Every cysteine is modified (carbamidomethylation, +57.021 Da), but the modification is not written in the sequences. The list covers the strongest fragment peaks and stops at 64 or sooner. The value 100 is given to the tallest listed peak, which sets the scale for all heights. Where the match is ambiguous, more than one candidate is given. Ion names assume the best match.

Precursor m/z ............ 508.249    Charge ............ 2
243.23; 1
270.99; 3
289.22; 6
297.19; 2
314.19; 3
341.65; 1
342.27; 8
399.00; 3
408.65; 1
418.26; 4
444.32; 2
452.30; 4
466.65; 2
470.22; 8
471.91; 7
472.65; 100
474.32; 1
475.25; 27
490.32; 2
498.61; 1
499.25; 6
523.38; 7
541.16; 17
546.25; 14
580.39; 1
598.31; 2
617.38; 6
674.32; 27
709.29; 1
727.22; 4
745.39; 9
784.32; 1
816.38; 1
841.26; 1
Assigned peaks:
y3 +GGR 289.22
y4 +E 418.26
y5 +G 475.25
y6 +A 546.25
y7 +A 617.38
y8 +G 674.32
y9 +A 745.39
b5 342.27
b7 +GA 470.22
b8 +A 541.16
b9 +G 598.31
b7-H2O 452.30
b8-H2O 523.38
a5 314.19
prec-H2O²⁺ 499.25
First choice: GAAAAGAAGEGGR (prob. 99%)
Share of listed intensity explained: 52%
Measured neutral mass: 1014.483 Da
Peptide ends: one end was not made by the enzyme
Stretches of unproven order: G1-A4, G11-R13

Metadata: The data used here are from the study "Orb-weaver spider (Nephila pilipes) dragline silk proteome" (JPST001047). Source organism: Nephila pilipes. Conditions of this sample: material: dragline silk. Digestion was done with trypsin. The instrument used was LTQ Orbitrap. The fragment scans are low resolution (about ±0.5 m/z).